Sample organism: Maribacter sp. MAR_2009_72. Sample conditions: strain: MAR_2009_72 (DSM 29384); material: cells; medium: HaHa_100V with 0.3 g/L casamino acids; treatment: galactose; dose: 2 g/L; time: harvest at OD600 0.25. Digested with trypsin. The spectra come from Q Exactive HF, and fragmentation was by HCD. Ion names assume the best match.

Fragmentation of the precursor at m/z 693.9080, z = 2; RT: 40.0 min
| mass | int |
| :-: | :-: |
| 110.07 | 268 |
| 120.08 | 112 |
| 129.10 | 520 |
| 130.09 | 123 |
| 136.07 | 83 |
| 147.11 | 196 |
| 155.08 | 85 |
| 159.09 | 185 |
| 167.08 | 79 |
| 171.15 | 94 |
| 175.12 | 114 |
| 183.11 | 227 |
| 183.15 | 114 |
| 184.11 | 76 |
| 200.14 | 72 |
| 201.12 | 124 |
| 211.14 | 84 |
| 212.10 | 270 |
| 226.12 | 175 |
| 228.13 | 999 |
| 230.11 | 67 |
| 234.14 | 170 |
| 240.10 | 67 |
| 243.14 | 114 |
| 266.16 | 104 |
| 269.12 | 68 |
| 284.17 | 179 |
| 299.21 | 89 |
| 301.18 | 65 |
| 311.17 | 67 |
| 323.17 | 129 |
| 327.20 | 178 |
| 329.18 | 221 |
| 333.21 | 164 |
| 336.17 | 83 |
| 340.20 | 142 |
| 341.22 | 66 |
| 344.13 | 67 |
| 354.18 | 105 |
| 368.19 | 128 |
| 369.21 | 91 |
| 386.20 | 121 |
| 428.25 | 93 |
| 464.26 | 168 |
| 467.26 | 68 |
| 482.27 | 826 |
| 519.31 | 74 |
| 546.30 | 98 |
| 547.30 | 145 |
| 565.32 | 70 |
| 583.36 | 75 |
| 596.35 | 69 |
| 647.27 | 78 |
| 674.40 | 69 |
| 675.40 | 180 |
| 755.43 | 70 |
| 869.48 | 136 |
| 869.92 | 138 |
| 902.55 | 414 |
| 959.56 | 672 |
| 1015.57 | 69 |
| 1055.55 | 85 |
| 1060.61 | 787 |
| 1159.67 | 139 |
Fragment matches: 228.13: b3, 482.27: y4, 1060.61: y10, 959.56: y9, 129.10: y1-H2O, 902.55: y8, 110.07: immonium H, 183.11: VT-H2O internal, 147.11: y1, 284.17: y2, 327.20: b4, 464.26: y4-H2O, 1159.67: y11, 368.19: y3-NH3, 201.12: VT internal, 130.09: y1-NH3, 183.15: PI-CO internal, 266.16: y2-H2O, 546.30: PLPTH internal, 428.25: b5, 369.21: TGPI internal, 299.21: a4, 155.08: GP internal, 211.14: PI internal, 336.17: PTH internal, 200.14: a3, 674.40: y6-H2O, 467.26: b6-H2O
Best match: GAVVTGPIPLPTHK
P(correct): 99%
Elemental formula: C64H107N17O17
Precursor error: -1.2 ppm
Explained intensity: 64%
Bonds covered: 7 of 13
Source protein: Small ribosomal subunit protein uS10 (rpsJ, A0A1H4N9Q5)
Cleavage: one end was not made by the enzyme